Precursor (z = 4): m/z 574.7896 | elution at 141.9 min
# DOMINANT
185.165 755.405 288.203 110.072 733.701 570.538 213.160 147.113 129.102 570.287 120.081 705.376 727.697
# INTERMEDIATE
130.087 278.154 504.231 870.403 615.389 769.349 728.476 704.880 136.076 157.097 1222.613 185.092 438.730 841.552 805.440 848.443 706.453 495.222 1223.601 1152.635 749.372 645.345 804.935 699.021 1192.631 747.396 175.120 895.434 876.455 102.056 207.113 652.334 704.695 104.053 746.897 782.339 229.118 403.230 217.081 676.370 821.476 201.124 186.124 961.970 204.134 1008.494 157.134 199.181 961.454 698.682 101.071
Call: PSEELVDRIIHHTSFQEMK
Est. probability: 0.90
Elemental formula: C100H158N28O32S
Theoretical neutral mass: 2295.1318 Da
Mass error: -1.1 ppm
Share of listed intensity explained: 61%
Source protein: Sulfotransferase 1E1 (SULT1E1, P49888)
Position in protein: 214-232
Order taken from the database: E3-I10, S14-E17
Identified fragments: 147.11 y1 | 278.15 y2 | 769.35 y6 | 870.40 y7 | 504.23 y8^2 | 704.70 y17^3 | 733.70 y18^3 | 185.09 b2 | 1152.64 b10 | 645.35 b11^2 | 129.10 y1-H2O | 130.09 y1-NH3 | 495.22 y8-H2O^2 | 704.88 b12-H2O^2 | 755.41 b13-H2O^2 | 157.10 a2 | 570.29 parent-H2O^4 | 570.54 parent-NH3^4 | 185.17 int LV-CO | 213.16 int LV | 217.08 int SE | 101.07 Q immonium | 102.06 E immonium | 104.05 M immonium | 110.07 H immonium | 120.08 F immonium | 705.38 b12-H2O^2 M+1

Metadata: Taxon: Homo sapiens. Conditions of this sample: method: Q Exactive, LC-MS/MS. The digest was prepared with trypsin. Fragmented using HCD.